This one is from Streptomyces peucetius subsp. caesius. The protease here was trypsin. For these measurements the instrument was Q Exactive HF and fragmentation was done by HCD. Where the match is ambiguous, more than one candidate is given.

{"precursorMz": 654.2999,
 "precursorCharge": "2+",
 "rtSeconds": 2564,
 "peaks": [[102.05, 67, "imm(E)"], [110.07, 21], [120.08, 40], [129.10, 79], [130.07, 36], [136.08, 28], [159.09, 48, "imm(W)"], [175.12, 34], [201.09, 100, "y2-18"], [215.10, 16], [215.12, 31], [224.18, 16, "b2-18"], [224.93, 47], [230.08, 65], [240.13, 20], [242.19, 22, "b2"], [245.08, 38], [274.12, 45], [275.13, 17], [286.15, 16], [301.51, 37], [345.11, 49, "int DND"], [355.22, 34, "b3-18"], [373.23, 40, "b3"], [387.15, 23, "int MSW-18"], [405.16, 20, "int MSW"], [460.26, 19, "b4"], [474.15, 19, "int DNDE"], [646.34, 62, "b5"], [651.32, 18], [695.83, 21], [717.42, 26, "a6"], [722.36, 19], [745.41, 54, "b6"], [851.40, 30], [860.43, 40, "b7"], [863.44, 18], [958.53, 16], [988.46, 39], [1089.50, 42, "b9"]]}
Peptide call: KLMSWVDNDEA (0.99)
Intensity explained: 48%
Protein match: Ketol-acid reductoisomerase (NADP(+)) (ilvC, A0ABY6IF96)
Position in protein: 340-350
Protein's organism: Streptomyces peucetius
Order not fixed by the main ion series: K1-L2, N8-D9, E10-A11